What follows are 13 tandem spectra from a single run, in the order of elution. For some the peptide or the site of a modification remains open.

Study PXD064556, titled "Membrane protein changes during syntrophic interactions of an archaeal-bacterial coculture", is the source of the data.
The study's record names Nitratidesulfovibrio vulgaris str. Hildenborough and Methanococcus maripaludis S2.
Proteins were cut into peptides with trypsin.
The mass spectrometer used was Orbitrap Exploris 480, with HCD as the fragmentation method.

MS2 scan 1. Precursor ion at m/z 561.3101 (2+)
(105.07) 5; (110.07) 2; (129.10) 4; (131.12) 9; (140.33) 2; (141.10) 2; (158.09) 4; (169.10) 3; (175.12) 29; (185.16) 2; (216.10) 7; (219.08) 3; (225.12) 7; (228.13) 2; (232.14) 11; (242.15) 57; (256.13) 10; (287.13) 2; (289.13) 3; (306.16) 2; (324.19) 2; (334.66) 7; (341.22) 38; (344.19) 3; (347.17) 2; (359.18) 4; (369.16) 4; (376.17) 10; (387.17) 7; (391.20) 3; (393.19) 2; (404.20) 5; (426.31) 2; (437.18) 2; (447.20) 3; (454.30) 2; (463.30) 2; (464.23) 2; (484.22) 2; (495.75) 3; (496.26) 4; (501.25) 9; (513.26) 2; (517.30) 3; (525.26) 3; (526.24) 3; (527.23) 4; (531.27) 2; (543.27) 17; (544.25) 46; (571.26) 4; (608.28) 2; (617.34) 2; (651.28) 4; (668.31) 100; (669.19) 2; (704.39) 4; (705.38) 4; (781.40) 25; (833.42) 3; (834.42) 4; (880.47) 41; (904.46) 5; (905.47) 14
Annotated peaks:
- y1+, 175.12
- y2+, 232.14
- y3+, 347.17
- y4+, 484.22
- y5+, 571.26
- y6+, 668.31
- y6++, 334.66
- y7+, 781.40
- y7++, 391.20
- y8+, 880.47
- b2+, 242.15
- b3+, 341.22
- b4+, 454.30
- y1-NH3+, 158.09
- y6-NH3+, 651.28
- b2-NH3+, 225.12
- b3-NH3+, 324.19
- a4+, 426.31
- QV internal, 228.13
- PSHD internal, 437.18
- imm. H, 110.07
Proposed peptide: LQVIPSHDGR (very strong)
From protein: Threonine aldolase, low-specificity (ltaE, Q72AW2)
Protein's organism: Nitratidesulfovibrio vulgaris
Precursor neutral mass: 1120.606 Da

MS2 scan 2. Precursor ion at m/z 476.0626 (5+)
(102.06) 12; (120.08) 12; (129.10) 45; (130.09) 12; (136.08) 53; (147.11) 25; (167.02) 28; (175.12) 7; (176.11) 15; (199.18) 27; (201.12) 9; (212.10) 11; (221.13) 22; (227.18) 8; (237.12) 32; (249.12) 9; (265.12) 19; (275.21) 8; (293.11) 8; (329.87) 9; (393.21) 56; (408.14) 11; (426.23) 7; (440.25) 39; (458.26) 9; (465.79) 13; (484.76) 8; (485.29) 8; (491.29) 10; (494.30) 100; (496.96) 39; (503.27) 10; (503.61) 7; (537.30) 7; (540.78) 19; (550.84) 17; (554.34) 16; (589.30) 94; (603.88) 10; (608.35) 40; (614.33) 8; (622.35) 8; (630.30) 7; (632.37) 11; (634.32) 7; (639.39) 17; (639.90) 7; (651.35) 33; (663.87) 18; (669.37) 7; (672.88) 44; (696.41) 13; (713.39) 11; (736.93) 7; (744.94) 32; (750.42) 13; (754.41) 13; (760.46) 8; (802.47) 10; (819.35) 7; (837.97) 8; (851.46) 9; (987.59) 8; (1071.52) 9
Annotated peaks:
- y1+, 147.11
- y2+, 275.21
- y5+, 632.37
- y6+, 760.46
- y8++, 465.79
- y9+, 987.59
- y9++, 494.30
- y9+++, 329.87
- y10++, 550.84
- y11++, 608.35
- y12++, 672.88
- y13++, 754.41
- b4+, 458.26
- b6+, 669.37
- y1-H2O+, 129.10
- y1-NH3+, 130.09
- y9-H2O++, 485.29
- y12-H2O++, 663.87
- b4-H2O+, 440.25
- b5-H2O+, 537.30
- b6-H2O+, 651.35
- b7-H2O+, 750.42
- b8-H2O+, 851.46
- b8-H2O++, 426.23
- a1+, 102.06
- VT internal, 201.12
- PN internal, 212.10
- TY-CO internal, 237.12
- TY internal, 265.12
- YE internal, 293.11
- YED internal, 408.14
- imm. Y, 136.08
Proposed peptide: ETKVPNVTYEDIGGLKEEVKK (very strong)
From protein: CDC48 cell division cycle protein family member (MMP0176, Q6M0U2)
Protein's organism: Methanococcus maripaludis
Precursor neutral mass: 2375.277 Da

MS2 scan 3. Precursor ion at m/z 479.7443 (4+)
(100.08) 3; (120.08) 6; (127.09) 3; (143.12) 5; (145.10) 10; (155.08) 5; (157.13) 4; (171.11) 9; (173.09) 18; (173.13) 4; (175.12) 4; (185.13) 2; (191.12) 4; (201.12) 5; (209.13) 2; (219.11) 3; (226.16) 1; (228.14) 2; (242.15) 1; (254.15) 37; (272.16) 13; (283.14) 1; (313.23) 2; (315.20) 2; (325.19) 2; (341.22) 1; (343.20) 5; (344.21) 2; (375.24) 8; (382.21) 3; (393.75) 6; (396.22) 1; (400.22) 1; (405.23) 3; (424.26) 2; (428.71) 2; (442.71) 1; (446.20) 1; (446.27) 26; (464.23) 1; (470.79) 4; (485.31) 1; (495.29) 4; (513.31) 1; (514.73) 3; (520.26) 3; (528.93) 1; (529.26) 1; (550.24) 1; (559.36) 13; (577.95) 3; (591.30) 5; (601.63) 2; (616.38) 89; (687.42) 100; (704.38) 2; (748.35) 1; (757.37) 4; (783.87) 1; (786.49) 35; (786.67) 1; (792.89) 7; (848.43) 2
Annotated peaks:
- y1+, 175.12
- y3+, 405.23
- y4+, 520.26
- y5+, 591.30
- y6+, 704.38
- y8+, 848.43
- y13++, 757.37
- y14++, 792.89
- y14+++, 528.93
- y15+++, 577.95
- y16+++, 601.63
- b2+, 185.13
- y14-H2O++, 783.87
- a2+, 157.13
- imm. F, 120.08
- y14+++ M+1, 529.26
Proposed peptide: LAFAQERDHGSLADVMR (strong)
From protein: NADP-dependent malic enzyme-related protein (DVU_0414, Q72F04)
Protein's organism: Nitratidesulfovibrio vulgaris
Precursor neutral mass: 1914.948 Da
Another precursor seems to contribute: ATVAGLASLR (2+), giving b2+ 173.09, b3+ 272.16, b4+ 343.20, y3+ 375.24, b5+ 400.22, y4+ 446.27, b6+ 513.31, y5+ 559.36, y6+ 616.38, y7+ 687.42, y8+ 786.49

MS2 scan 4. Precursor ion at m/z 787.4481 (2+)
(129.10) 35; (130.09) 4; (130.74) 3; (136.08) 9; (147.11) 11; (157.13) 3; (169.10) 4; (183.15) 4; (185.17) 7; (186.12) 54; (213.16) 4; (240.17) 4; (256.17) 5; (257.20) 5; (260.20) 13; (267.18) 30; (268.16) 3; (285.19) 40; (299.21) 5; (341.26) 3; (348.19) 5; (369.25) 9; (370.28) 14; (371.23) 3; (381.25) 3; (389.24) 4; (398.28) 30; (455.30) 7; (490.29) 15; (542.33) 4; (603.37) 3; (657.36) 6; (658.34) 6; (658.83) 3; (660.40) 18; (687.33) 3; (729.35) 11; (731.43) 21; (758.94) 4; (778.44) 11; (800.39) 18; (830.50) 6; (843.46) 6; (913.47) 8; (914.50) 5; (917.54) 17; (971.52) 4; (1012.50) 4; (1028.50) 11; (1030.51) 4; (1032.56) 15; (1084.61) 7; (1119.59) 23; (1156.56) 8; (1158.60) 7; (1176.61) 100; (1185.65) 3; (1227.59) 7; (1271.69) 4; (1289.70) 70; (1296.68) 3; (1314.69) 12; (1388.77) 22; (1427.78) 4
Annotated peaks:
- y1+, 147.11
- y2+, 260.20
- y3+, 389.24
- y4+, 490.29
- y5+, 603.37
- y6+, 660.40
- y7+, 731.43
- y8+, 830.50
- y9+, 917.54
- y10+, 1032.56
- y11+, 1119.59
- y12+, 1176.61
- y13+, 1289.70
- y14+, 1388.77
- y15++, 758.94
- b2+, 186.12
- b3+, 285.19
- b4+, 398.28
- b5+, 455.30
- b6+, 542.33
- b7+, 657.36
- b9+, 843.46
- b10+, 914.50
- b11+, 971.52
- b12+, 1084.61
- b13+, 1185.65
- b14+, 1314.69
- b15+, 1427.78
- y1-H2O+, 129.10
- y1-NH3+, 130.09
- y3-H2O+, 371.23
- y12-H2O+, 1158.60
- y13-H2O+, 1271.69
- b2-NH3+, 169.10
- b3-H2O+, 267.18
- b4-NH3+, 381.25
- b14-H2O+, 1296.68
- a3+, 257.20
- a4+, 370.28
- p-H2O++, 778.44
- VL-CO internal, 185.17
- VL internal, 213.16
- KVL internal, 341.26
Proposed peptide: GKVLGSDSVAGLTEIK (very strong)
From protein: Elongation factor G (DVU_0881, Q72DP8)
Protein's organism: Nitratidesulfovibrio vulgaris
Precursor neutral mass: 1572.882 Da
Another precursor seems to contribute: ALYAQDIAGSMAHAR (2+), giving b3+ 348.19, y7+ 729.35, y8+ 800.39, y9+ 913.47, y10+ 1028.50, y11+ 1156.56, y12+ 1227.59

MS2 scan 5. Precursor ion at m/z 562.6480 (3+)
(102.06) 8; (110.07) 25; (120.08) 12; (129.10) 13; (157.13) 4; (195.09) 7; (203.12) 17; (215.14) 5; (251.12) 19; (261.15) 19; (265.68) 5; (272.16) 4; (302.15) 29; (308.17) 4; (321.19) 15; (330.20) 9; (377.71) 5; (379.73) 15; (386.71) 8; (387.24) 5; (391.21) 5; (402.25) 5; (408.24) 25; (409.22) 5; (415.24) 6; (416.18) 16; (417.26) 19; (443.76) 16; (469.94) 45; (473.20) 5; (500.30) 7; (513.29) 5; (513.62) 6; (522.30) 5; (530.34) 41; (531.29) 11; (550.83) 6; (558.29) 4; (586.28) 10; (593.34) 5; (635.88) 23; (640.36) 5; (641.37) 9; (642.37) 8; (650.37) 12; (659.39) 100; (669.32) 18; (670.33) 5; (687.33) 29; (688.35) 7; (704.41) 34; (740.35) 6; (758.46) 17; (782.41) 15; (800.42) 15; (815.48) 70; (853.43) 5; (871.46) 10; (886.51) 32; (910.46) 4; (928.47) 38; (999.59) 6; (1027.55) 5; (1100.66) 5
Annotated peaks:
- y3+, 417.26
- y4+, 530.34
- y4++, 265.68
- y5+, 659.39
- y5++, 330.20
- y6+, 758.46
- y6++, 379.73
- y7+, 815.48
- y7++, 408.24
- y8+, 886.51
- y8++, 443.76
- y9+, 999.59
- y9++, 500.30
- y10+, 1100.66
- y10++, 550.83
- y12++, 635.88
- y13++, 704.41
- y13+++, 469.94
- y14+++, 513.62
- b3+, 416.18
- b4+, 473.20
- b5+, 586.28
- b6+, 687.33
- b7+, 800.42
- b8+, 871.46
- b9+, 928.47
- b10+, 1027.55
- y1-H2O+, 129.10
- y5-H2O+, 641.37
- y5-NH3+, 642.37
- y5-H2O++, 321.19
- b6-H2O+, 669.32
- b7-H2O+, 782.41
- b9-H2O+, 910.46
- a2+, 251.12
- a5+, 558.29
- HG internal, 195.09
- LT internal, 215.14
- GLT internal, 272.16
- HGL internal, 308.17
- HGLT internal, 409.22
- imm. E, 102.06
- imm. H, 110.07
- imm. F, 120.08
Proposed peptide: FMHGLTLAGVELNRK (very strong)
From protein: Large ribosomal subunit protein bL20 (rplT, Q728R8)
Protein's organism: Nitratidesulfovibrio vulgaris
Precursor neutral mass: 1684.922 Da

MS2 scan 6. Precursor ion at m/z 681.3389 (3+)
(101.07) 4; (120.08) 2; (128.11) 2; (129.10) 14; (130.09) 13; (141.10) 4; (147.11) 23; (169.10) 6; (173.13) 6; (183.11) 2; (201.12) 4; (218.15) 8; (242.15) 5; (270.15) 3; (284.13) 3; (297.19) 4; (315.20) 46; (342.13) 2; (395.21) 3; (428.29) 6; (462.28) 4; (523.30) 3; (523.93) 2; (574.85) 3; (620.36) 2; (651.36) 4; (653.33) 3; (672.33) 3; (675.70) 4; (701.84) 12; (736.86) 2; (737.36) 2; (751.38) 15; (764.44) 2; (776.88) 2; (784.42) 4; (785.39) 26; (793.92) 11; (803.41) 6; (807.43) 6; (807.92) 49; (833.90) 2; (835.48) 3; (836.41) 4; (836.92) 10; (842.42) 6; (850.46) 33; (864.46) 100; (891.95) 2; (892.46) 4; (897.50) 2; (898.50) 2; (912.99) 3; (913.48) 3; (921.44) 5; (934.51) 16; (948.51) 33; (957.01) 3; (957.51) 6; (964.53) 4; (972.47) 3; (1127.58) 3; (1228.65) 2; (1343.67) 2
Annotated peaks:
- y3+, 395.21
- y4+, 523.30
- y5+, 651.36
- y6+, 764.44
- y7+, 835.48
- y8+, 964.53
- y9+, 1127.58
- y10+, 1228.65
- y11+, 1343.67
- y11++, 672.33
- y12++, 736.86
- y13++, 785.39
- y14++, 842.42
- y16++, 921.44
- b2+, 201.12
- y13-NH3++, 776.88
- y14-NH3++, 833.90
- b2-H2O+, 183.11
- b3-H2O+, 270.15
- a2+, 173.13
- imm. Q, 101.07
- y12++ M+1, 737.36
Proposed peptide: VTSANPEDTYEALQKYGR (very strong)
From protein: Chaperone protein ClpB (clpB, Q72AW6)
Protein's organism: Nitratidesulfovibrio vulgaris
Precursor neutral mass: 2040.995 Da
Another precursor seems to contribute: GALREFEAAGERDVILPAK (3+), giving y1+ 147.11, y2+ 218.15, b3+ 242.15, y3+ 315.20, y4+ 428.29, b7+ 803.41

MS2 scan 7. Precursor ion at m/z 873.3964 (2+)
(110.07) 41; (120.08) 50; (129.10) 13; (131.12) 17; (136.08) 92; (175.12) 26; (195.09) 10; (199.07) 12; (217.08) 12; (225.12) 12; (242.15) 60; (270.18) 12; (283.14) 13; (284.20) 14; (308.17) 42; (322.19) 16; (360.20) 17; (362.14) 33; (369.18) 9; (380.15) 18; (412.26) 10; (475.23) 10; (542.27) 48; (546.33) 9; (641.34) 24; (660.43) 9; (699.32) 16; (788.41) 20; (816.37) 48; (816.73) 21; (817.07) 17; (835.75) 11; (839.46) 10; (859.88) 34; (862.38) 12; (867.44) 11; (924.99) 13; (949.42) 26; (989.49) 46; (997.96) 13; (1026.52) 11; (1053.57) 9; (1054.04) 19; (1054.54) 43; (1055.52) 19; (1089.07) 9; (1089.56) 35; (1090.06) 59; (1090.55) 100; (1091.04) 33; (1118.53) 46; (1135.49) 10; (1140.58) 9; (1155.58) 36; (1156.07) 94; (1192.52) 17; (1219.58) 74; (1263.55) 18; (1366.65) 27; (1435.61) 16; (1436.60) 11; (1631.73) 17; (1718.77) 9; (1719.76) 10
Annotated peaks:
- y1+, 175.12
- y2+, 322.19
- y4+, 542.27
- y5+, 641.34
- y6+, 788.41
- y8+, 989.49
- y9+, 1118.53
- y10+, 1219.58
- y11+, 1366.65
- b2+, 217.08
- b3+, 380.15
- b2-H2O+, 199.07
- b3-H2O+, 362.14
- imm. F, 120.08
- imm. Y, 136.08
Proposed peptide: ESYFTENSFVGYFR (very strong)
From protein: Response regulator (DVU_0722, Q72E57)
Protein's organism: Nitratidesulfovibrio vulgaris
Precursor neutral mass: 1744.778 Da
Another precursor seems to contribute: LQIGLVYISPVGDAGWSYSHDQGR (3+), giving b2+ 242.15, y3+ 360.20, y4+ 475.23, y6+ 699.32, y7+ 862.38, y8+ 949.42, y9+ 1135.49, y10+ 1192.52, y11+ 1263.55, y15+ 1631.73, y16+ 1718.77

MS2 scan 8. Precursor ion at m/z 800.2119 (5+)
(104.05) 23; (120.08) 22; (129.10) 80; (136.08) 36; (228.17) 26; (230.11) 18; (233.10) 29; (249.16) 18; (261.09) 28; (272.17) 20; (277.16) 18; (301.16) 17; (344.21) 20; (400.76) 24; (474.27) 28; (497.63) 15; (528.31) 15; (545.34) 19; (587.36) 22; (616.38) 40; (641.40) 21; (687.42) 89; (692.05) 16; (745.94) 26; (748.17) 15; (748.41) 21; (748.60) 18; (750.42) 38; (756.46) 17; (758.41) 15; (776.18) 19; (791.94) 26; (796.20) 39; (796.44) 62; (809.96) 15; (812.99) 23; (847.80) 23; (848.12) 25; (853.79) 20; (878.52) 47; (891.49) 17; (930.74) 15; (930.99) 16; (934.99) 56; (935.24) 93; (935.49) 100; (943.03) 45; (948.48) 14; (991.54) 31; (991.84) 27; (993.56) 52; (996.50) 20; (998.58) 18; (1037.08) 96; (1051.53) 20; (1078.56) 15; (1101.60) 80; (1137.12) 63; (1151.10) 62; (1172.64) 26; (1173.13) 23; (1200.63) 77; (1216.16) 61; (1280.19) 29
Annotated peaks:
- y4+, 474.27
- y5+, 587.36
- y6+, 750.42
- y17++, 1078.56
- b2+, 261.09
- b25+++, 996.50
- y8-NH3+, 993.56
- a2+, 233.10
- imm. M, 104.05
- imm. F, 120.08
- imm. Y, 136.08
Proposed peptide: MEPFIVRVPAKDESELNFNYHRGQEFIYILEGR (weak)
Precursor neutral mass: 3996.023 Da
Another precursor seems to contribute: VKTQAIQSAAESTEMLLRIDDVIAAEKLR (4+), giving b2+ 228.17, y4+ 545.34, y5+ 616.38, b6+ 641.40, y6+ 687.42

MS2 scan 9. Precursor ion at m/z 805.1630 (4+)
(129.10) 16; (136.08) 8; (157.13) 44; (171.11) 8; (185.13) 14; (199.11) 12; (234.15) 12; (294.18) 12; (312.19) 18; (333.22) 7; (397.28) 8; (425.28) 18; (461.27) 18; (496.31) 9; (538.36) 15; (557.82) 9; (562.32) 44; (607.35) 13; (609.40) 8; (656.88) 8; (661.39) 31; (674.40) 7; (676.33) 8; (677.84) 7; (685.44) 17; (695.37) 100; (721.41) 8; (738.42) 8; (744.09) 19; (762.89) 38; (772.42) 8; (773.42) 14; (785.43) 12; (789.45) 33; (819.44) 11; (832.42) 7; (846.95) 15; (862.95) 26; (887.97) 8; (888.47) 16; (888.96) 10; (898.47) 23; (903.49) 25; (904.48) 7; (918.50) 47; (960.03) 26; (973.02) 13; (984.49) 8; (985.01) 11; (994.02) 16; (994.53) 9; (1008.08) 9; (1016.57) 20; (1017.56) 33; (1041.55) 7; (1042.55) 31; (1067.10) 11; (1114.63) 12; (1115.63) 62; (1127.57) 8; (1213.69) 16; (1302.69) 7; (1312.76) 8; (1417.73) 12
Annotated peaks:
- y7+, 773.42
- y12++, 677.84
- y14++, 762.89
- y15++, 819.44
- y16++, 862.95
- y17++, 898.47
- b6+, 674.40
- imm. Y, 136.08
Proposed peptide: DKIVFAYQGDGDLASIGLAEIMHAANRGER (weak)
Precursor neutral mass: 3216.623 Da

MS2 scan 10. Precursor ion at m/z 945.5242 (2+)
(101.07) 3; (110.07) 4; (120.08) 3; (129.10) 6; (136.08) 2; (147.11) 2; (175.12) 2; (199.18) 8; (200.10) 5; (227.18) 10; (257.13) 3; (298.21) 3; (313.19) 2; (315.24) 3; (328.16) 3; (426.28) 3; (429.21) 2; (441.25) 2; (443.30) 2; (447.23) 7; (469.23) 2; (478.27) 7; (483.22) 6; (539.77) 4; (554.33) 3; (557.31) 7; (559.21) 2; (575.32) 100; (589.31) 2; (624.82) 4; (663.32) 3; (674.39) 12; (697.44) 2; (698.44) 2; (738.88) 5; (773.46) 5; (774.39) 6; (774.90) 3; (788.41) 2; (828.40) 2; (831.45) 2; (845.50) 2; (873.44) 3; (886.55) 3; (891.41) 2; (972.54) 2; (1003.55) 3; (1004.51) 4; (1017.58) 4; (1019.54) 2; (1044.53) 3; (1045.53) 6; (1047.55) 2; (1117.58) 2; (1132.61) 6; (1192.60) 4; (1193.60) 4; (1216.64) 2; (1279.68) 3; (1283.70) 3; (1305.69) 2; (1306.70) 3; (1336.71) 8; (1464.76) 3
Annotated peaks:
- y1+, 147.11
- y4+, 478.27
- y5+, 575.32
- y6+, 674.39
- y7+, 773.46
- y8+, 886.55
- y9+, 1017.58
- y10+, 1132.61
- y11+, 1279.68
- y12+, 1336.71
- y13+, 1464.76
- b2+, 227.18
- b3+, 298.21
- b4+, 426.28
- b5+, 554.33
- b8+, 873.44
- b9+, 1004.51
- b10+, 1117.58
- b11+, 1216.64
- y1-H2O+, 129.10
- y5-H2O+, 557.31
- y14-NH3++, 788.41
- a2+, 199.18
- AQ internal, 200.10
- QQ internal, 257.13
- LAQ internal, 313.19
- AQQ internal, 328.16
- PPSF internal, 429.21
- LAQQ internal, 441.25
- imm. Q, 101.07
- imm. F, 120.08
Proposed peptide: LLAQQGFDMLVVPPSFK (very strong)
From protein: Carbamoyl phosphate synthase small chain (carA, Q726J4)
Protein's organism: Nitratidesulfovibrio vulgaris
Precursor neutral mass: 1889.034 Da

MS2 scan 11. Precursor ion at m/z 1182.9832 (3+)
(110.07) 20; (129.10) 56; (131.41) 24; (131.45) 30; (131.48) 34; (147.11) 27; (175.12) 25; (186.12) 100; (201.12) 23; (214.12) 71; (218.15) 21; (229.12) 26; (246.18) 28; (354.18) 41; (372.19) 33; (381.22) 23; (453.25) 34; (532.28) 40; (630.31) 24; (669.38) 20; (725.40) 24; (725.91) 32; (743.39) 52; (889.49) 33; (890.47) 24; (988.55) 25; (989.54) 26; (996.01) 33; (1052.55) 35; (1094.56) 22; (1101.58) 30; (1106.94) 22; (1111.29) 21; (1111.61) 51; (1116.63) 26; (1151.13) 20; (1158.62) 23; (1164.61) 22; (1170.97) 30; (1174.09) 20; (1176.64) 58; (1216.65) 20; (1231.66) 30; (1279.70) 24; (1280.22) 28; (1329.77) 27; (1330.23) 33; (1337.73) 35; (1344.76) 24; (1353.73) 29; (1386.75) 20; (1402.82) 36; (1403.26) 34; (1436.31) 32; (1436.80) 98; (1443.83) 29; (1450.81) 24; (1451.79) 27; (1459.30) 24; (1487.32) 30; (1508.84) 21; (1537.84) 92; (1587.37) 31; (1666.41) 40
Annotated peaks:
- y1+, 147.11
- y2+, 246.18
- y6+, 532.28
- y9+, 889.49
- y10+, 988.55
- y11+, 1116.63
- y12+, 1231.66
- y13+, 1344.76
- y14+, 1443.83
- y23++, 1151.13
- y25++, 1279.70
- y28++, 1459.30
- y32+++, 1106.94
- b2+, 229.12
- b6+, 630.31
- b7+, 743.39
- b8+, 890.47
- b9+, 989.54
- b19++, 996.01
- b20++, 1052.55
- b22++, 1158.62
- b27++, 1451.79
- y1-H2O+, 129.10
- y28-NH3++, 1450.81
- a2+, 201.12
Proposed peptide: VEEGSKIFVEKLASEAGSEIVIDKVLMLGGGDVK (very strong)
From protein: Large ribosomal subunit protein bL21 (rplU, Q72DK2)
Protein's organism: Nitratidesulfovibrio vulgaris
Precursor neutral mass: 3545.928 Da

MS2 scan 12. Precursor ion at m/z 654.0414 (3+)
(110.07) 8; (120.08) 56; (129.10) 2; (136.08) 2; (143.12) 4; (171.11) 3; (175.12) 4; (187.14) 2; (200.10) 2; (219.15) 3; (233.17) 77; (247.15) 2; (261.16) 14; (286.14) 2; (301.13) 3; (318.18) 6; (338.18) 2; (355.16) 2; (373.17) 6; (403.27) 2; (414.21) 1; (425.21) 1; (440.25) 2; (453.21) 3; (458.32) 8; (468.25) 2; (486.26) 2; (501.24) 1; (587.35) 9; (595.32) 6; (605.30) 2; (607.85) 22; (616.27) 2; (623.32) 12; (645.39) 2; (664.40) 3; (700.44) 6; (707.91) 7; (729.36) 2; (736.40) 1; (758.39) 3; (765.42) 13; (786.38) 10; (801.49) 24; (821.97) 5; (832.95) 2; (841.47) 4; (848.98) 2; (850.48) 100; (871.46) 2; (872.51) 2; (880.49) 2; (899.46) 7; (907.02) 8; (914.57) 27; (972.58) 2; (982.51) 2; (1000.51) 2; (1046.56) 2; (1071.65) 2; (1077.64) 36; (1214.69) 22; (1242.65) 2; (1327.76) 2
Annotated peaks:
- y1+, 175.12
- y5+, 587.35
- y6+, 700.44
- y7+, 801.49
- y8+, 914.57
- y9+, 1077.64
- y10+, 1214.69
- y10++, 607.85
- y11++, 664.40
- y12++, 707.91
- y13++, 765.42
- y14++, 821.97
- y15++, 850.48
- y16++, 907.02
- b2+, 261.16
- b3+, 318.18
- y15-H2O++, 841.47
- b11-H2O+, 1242.65
- a2+, 233.17
- IG-CO internal, 143.12
- IG internal, 171.11
- GID internal, 286.14
- HY internal, 301.13
- SLH internal, 338.18
- GIDS internal, 373.17
- LHY internal, 414.21
- DSLH internal, 453.21
- SLHY internal, 501.24
- imm. H, 110.07
- imm. F, 120.08
- imm. Y, 136.08
Proposed peptide: FIGIDSLHYITIEGLLR (very strong)
From protein: Amidophosphoribosyltransferase (purF, Q72FQ2)
Protein's organism: Nitratidesulfovibrio vulgaris
Precursor neutral mass: 1959.102 Da

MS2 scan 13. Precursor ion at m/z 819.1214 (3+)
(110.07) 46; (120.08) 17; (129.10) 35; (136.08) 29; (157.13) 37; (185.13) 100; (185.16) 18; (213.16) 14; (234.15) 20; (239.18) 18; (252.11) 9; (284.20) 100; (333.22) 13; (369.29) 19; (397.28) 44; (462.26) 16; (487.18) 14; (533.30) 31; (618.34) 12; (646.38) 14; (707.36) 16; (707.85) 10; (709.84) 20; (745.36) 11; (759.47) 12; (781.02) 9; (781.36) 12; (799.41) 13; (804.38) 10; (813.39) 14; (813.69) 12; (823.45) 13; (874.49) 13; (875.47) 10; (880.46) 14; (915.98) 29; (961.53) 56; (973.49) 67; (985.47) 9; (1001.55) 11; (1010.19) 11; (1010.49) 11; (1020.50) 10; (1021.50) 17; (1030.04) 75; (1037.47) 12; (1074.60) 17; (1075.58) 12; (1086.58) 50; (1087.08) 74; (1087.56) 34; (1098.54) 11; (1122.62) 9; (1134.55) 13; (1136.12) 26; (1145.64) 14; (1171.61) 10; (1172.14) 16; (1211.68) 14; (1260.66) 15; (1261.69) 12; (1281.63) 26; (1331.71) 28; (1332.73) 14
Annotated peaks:
- y2+, 234.15
- y3+, 333.22
- y4+, 462.26
- y5+, 533.30
- y6+, 646.38
- y7+, 759.47
- y8+, 874.49
- y9+, 961.53
- y10+, 1074.60
- y11+, 1145.64
- y12+, 1260.66
- y13+, 1331.71
- y17++, 880.46
- y18++, 915.98
- y19++, 973.49
- y20++, 1030.04
- y21++, 1086.58
- y22++, 1136.12
- b2+, 185.13
- b3+, 284.20
- b4+, 397.28
- y1-H2O+, 129.10
- a2+, 157.13
- a4+, 369.29
- VL internal, 213.16
- y21++ M+1, 1087.08
Proposed peptide: LAVLIDADNAKADAISDLLAEVSK (very strong)
From protein: HTH OST-type domain-containing protein (DVU_0091, Q72FX2)
Protein's organism: Nitratidesulfovibrio vulgaris
Precursor neutral mass: 2454.342 Da